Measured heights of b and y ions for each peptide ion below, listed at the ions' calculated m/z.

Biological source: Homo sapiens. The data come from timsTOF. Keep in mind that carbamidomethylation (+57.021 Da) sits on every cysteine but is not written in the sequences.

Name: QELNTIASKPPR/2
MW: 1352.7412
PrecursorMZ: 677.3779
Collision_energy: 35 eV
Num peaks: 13
258.108 453 b2
369.224 743 y3
371.193 407 b3
485.235 999 b4
497.319 598 y4
584.352 378 y5
586.283 447 b5
655.389 354 y6
768.473 900 y7
869.520 250 y8
983.563 511 y9
985.531 459 b9
1096.647 221 y10

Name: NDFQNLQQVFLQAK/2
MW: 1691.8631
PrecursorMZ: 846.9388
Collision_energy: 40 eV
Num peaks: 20
218.150 560 y2
230.077 682 b2
346.208 541 y3
377.146 653 b3
459.293 351 y4
505.204 804 b4
606.361 940 y5
619.247 497 b5
705.429 458 y6
732.331 673 b6
833.488 999 y7
860.390 502 b7
961.547 575 y8
988.448 570 b8
1074.631 210 y9
1087.517 297 b9
1188.674 804 y10
1234.585 336 b10
1316.732 307 y11
1475.728 249 b12

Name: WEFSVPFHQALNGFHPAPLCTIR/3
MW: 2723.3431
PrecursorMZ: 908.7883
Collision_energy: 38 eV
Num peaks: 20
316.129 127 b2
380.213 350 y6^2+
463.198 285 b3
532.787 258 y9^2+
550.230 148 b4
634.832 244 y11^2+
649.298 378 b5
691.854 213 y12^2+
759.418 196 y6
783.914 295 y14^2+
830.455 89 y7
847.943 467 y15^2+
899.428 237 b15^2+
916.473 453 y16^2+
927.508 168 y8
983.473 261 b17^2+
990.007 388 y17^2+
1038.533 999 y18^2+
1131.584 223 y20^2+
1205.118 278 y21^2+

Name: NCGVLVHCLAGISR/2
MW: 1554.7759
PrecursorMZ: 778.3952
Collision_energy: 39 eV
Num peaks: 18
332.102 759 b3
375.235 217 y3
431.171 518 b4
432.257 999 y4
503.294 337 y5
544.255 373 b5
616.378 493 y6
643.323 800 b6
776.408 175 y7
780.382 337 b7
913.467 740 y8
1012.536 608 y9
1053.497 385 b9
1125.620 969 y10
1181.555 421 b11
1224.688 150 y11
1281.710 277 y12
1294.640 325 b12

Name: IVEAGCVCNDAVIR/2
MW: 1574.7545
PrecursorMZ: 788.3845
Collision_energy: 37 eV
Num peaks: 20
213.160 804 b2
288.203 663 y2
342.202 866 b3
387.271 840 y3
413.239 345 b4
458.309 566 y4
470.261 486 b5
573.336 742 y5
630.292 999 b6
687.378 928 y6
729.360 433 b7
847.409 796 y7
889.391 371 b8
946.477 460 y8
1106.508 530 y9
1118.460 389 b10
1163.530 221 y10
1234.567 530 y11
1288.566 380 b12
1363.609 813 y12

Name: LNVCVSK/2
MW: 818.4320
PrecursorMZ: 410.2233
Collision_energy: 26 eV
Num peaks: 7
228.134 177 b2
234.145 359 y2
327.203 383 b3
333.213 302 y3
493.244 516 y4
592.312 999 y5
706.355 922 y6

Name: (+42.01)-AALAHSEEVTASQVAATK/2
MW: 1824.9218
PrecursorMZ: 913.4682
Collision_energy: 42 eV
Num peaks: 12
248.160 823 y2
298.176 353 b3
617.362 999 y6
704.394 437 y7
722.347 546 b7
775.431 638 y8
851.389 546 b8
876.479 663 y9
950.458 529 b9
1051.505 445 b10
1436.702 487 b14
1457.723 311 y14

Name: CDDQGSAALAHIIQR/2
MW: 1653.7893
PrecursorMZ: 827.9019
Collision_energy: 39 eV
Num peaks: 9
391.092 999 b3
416.262 925 y3
666.405 673 y5
734.241 831 b7
737.442 631 y6
805.278 410 b8
921.563 757 y8
992.600 641 y9
1239.542 358 b12

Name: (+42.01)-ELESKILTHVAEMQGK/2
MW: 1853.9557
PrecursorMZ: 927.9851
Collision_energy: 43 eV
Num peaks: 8
592.276 626 y5
629.314 999 b5
663.313 738 y6
742.398 634 b6
855.482 602 b7
1000.488 452 y9
1113.572 626 y10
1226.656 230 y11

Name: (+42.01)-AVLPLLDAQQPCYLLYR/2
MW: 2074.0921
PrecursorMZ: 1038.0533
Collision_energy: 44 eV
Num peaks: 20
213.123 999 b2
326.207 482 b3
338.182 244 y2
423.260 308 b4
451.266 442 y3
536.344 512 b5
564.350 462 y4
649.428 219 b6
727.414 184 y5
764.455 268 b7
835.492 298 b8
963.551 303 b9
984.497 408 y7
1091.609 676 b10
1112.556 214 y8
1240.614 134 y9
1311.651 502 y10
1348.693 229 b12
1426.678 134 y11
1539.762 199 y12

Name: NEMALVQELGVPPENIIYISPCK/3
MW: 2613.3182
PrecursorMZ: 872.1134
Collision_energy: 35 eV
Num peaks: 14
554.297 413 y9^2+
604.312 284 y5
715.871 234 y12^2+
793.916 133 y14^2+
850.458 359 y15^2+
880.460 385 y7
914.979 234 y16^2+
915.424 999 b8
993.544 223 y8
1028.508 288 b9
1028.543 194 y18^2+
1184.598 216 b11
1250.645 230 y22^2+
1699.909 169 y15

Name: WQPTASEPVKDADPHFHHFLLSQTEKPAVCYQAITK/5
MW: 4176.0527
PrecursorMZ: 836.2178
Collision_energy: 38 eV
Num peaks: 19
315.145 441 b2
361.245 999 y3
432.282 820 y4
513.246 489 b4
575.800 737 y10^2+
639.847 964 y11^2+
713.336 551 b13^2+
723.404 234 y6
754.893 558 y13^2+
862.438 193 y15^2+
982.503 420 y8
1049.056 496 y18^2+
1114.519 599 b19^2+
1117.586 799 y19^2+
1150.593 462 y10
1186.115 234 y20^2+
1227.603 386 b21^2+
1259.649 289 y21^2+
1278.688 269 y11

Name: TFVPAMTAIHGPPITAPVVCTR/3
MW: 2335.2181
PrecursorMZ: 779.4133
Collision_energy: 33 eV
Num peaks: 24
249.123 93 b2
348.192 217 b3
366.197 165 y6^2+
436.197 183 y3
516.282 187 b5
535.266 280 y4
535.279 128 b10^2+
557.308 248 y10^2+
605.834 165 y11^2+
634.334 223 y5
647.322 112 b6
702.874 211 y13^2+
731.387 248 y6
759.417 191 y14^2+
803.427 209 b16^2+
903.472 124 y8
910.979 175 y17^2+
932.491 93 b9
995.024 999 y19^2+
1044.558 268 y20^2+
1113.609 95 y10
1210.661 179 y11
1267.683 79 y12
1534.809 132 b15

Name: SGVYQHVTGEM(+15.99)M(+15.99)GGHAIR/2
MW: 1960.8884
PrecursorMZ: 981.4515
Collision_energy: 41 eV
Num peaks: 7
496.299 323 y4
672.310 999 b6
771.378 764 b7
872.426 862 b8
1191.525 803 y11
1290.593 313 y12
1427.652 343 y13